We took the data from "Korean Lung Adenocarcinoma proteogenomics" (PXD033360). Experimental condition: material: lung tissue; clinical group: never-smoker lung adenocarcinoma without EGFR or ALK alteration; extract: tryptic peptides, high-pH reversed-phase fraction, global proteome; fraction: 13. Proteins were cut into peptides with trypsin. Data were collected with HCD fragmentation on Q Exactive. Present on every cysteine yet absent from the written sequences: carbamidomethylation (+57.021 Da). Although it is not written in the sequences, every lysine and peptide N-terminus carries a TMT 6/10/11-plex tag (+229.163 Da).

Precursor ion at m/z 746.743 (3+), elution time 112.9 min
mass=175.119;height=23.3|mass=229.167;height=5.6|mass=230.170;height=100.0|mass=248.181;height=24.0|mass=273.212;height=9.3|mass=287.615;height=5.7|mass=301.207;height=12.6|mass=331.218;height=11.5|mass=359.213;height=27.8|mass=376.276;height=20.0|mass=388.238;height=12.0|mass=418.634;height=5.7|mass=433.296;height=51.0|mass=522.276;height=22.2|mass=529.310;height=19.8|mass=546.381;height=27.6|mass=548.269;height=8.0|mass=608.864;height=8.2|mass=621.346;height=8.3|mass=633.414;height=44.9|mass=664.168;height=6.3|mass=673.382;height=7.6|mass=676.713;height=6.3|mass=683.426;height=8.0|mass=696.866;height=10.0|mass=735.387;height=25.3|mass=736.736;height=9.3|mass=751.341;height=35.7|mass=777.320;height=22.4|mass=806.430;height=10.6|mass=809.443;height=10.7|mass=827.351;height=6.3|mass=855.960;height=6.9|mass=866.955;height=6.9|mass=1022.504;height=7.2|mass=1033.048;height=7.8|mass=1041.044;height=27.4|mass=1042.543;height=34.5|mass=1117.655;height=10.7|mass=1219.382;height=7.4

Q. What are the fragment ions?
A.
- y1 +R, 175.119
- y5, 529.310
- y9, 1117.655
- y10²⁺ +V, 608.864
- y11²⁺ +E, 673.382
- y14²⁺ +NAS, 809.443
- b1 +E, 359.213
- b2 +Y, 522.276
- b3 +V, 621.346
- b4 +N, 735.387
- b5 +A, 806.430
- b7 +SE, 1022.504
- a1, 331.218
- tag ion, 230.170

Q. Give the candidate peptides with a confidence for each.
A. {"EYVNASEVSSGKPVSAR": "very strong, 99%"}